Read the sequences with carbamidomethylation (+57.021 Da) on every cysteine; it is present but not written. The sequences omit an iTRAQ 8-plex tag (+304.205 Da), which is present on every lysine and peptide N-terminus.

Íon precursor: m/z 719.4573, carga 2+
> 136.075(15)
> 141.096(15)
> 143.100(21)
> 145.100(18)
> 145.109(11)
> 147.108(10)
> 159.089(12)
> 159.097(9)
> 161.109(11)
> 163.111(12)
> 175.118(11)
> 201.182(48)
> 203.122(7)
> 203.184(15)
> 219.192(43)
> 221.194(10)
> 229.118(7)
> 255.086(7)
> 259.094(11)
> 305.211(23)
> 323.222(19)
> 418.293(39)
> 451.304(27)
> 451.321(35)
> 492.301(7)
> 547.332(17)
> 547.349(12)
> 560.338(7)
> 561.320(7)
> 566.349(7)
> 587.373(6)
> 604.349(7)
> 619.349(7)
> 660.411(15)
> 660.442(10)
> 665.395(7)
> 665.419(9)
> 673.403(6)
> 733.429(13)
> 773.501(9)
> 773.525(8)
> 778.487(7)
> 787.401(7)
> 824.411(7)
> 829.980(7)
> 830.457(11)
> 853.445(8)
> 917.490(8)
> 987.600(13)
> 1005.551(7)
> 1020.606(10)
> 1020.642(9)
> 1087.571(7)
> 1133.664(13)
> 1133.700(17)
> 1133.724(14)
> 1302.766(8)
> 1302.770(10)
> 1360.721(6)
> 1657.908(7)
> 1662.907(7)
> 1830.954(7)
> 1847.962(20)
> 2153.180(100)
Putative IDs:
1. IELLVDK (0.80)
2. LELLVDK (0.10)
3. IEIIVDK (0.10)
The I/L forms fit the peaks equally well.
Observed mass: 1436.900 Da
Peak labels, assuming the first: 418.293 [b1]; 451.321 [y1]; 305.211 [whole tag]; 547.332 [b2]; 660.411 [b3]; 987.600 [b6]; 773.501 [b4]; 1020.642 [y6]; 665.419 [y3]; 566.349 [y2]; 778.487 [y4]

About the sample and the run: The sample derives from Arachis hypogaea. Experimental condition: run type: fraction series; material: shell; extract: high-pH reversed-phase peptide fraction; itraq channels: mixed treatment conditions. Cleavage enzyme: trypsin. Source instrument: TripleTOF 5600.